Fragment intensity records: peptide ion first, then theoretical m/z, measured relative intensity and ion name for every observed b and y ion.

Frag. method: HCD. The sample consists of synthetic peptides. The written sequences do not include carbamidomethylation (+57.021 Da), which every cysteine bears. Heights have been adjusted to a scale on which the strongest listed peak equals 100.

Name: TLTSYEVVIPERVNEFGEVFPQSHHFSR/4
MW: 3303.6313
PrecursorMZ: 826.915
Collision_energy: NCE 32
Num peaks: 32
175.119 16 y1
215.139 73 b2
262.151 7 y2
316.187 16 b3
342.172 4 y5(2+)
385.688 10 y6(2+)
409.219 18 y3
498.244 87 y8(2+)
546.278 20 y4
566.282 4 b5
571.778 32 y9(2+)
621.312 9 y10(2+)
683.337 13 y5
714.344 7 y12(2+)
767.038 22 y19(3+)
770.369 24 y6
794.393 6 b7
804.733 15 y20(3+)
837.756 7 y21(3+)
870.779 11 y22(3+)
898.428 10 y7
913.793 9 y23(3+)
995.481 100 y8
997.158 5 y25(3+)
1142.549 30 y9
1150.054 51 y19(2+)
1206.596 20 y20(2+)
1241.617 9 y10
1256.130 20 y21(2+)
1305.664 16 y22(2+)
1370.186 5 y23(2+)
1427.682 6 y12

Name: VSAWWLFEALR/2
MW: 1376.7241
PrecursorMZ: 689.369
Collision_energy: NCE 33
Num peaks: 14
175.119 44 y1
187.108 27 b2
288.203 10 y2
359.240 22 y3
444.224 13 b4
488.283 19 y4
630.303 3 b5
635.351 68 y5
743.388 1 b6
748.435 88 y6
934.515 100 y7
1120.594 26 y8
1191.631 14 y9
1278.663 12 y10

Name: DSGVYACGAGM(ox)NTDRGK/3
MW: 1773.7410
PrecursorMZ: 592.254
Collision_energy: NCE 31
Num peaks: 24
147.113 4 y1
203.066 11 b2
204.134 4 y2
260.088 22 b3
359.156 14 b4
360.235 10 y3
447.709 3 y8(2+)
475.262 3 y4
483.227 3 y9(2+)
511.738 13 y10(2+)
522.219 1 b5
576.310 3 y5
591.753 42 y11(2+)
627.272 48 y12(2+)
690.353 5 y6
708.803 100 y13(2+)
758.338 7 y14(2+)
786.848 24 y15(2+)
837.388 3 y7
894.410 11 y8
965.447 3 y9
1022.468 13 y10
1182.499 7 y11
1253.536 2 y12

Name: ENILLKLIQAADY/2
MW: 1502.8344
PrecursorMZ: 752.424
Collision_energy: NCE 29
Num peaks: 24
182.081 79 y1
244.093 91 b2
297.108 100 y2
357.177 58 b3
368.145 19 y3
439.182 12 y4
470.261 20 b4
533.337 9 b9(2+)
567.241 20 y5
568.856 9 b10(2+)
583.345 9 b5
661.888 11 b12(2+)
680.325 5 y6
711.440 7 b6
824.524 20 b7
921.504 32 y8
937.608 32 b8
1034.588 30 y9
1065.667 24 b9
1136.704 16 b10
1147.672 38 y10
1207.741 19 b11
1260.756 5 y11
1322.768 12 b12

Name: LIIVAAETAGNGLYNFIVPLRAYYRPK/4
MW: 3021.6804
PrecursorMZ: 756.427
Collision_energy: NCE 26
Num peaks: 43
147.113 1 y1
227.175 54 b2
244.166 1 y2
340.259 29 b3
439.328 11 b4
510.365 10 b5
546.316 1 y13(3+)
563.330 1 y4
581.402 9 b6
582.338 31 y9(2+)
600.670 3 y14(3+)
631.872 33 y10(2+)
657.372 1 y16(3+)
688.414 60 y11(2+)
710.445 7 b7
714.393 2 y18(3+)
738.072 3 y19(3+)
761.948 39 y12(2+)
771.755 4 y20(3+)
797.430 1 y6
811.492 6 b8
814.769 2 y21(3+)
818.970 85 y13(2+)
838.448 3 y22(3+)
862.127 4 y23(3+)
882.529 2 b9
895.150 3 y24(3+)
900.501 100 y14(2+)
927.181 7 b25(3+)
932.845 5 y25(3+)
939.551 4 b10
957.043 12 y15(2+)
985.554 26 y16(2+)
1042.576 11 y17(2+)
1053.594 2 b11
1071.086 29 y18(2+)
1106.605 12 y19(2+)
1110.615 20 b12
1157.129 9 y20(2+)
1221.650 4 y21(2+)
1223.699 2 b13
1257.169 2 y22(2+)
1292.687 4 y23(2+)

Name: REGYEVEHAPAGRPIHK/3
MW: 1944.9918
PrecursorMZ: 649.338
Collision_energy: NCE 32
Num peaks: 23
147.113 8 y1
284.172 2 y2
438.264 15 y8(2+)
473.783 5 y9(2+)
494.309 2 y4
500.728 80 b8(2+)
536.246 39 b9(2+)
542.312 4 y10(2+)
620.291 1 b11(2+)
635.278 12 b5
707.431 2 y6
726.853 2 b13(2+)
734.347 12 b6
775.379 1 b14(2+)
778.468 4 y7
831.921 3 b15(2+)
863.389 57 b7
875.521 100 y8
900.450 9 b16(2+)
946.558 14 y9
1000.448 6 b8
1071.485 6 b9
1083.617 2 y10

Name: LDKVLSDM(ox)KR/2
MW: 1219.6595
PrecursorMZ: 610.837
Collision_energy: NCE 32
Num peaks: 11
175.119 19 y1
229.118 10 b2
357.213 24 b3
450.249 9 y3
456.282 48 b4
496.781 56 y8(2+)
554.295 21 y9(2+)
569.366 9 b5
652.308 63 y5
765.392 100 y6
864.461 49 y7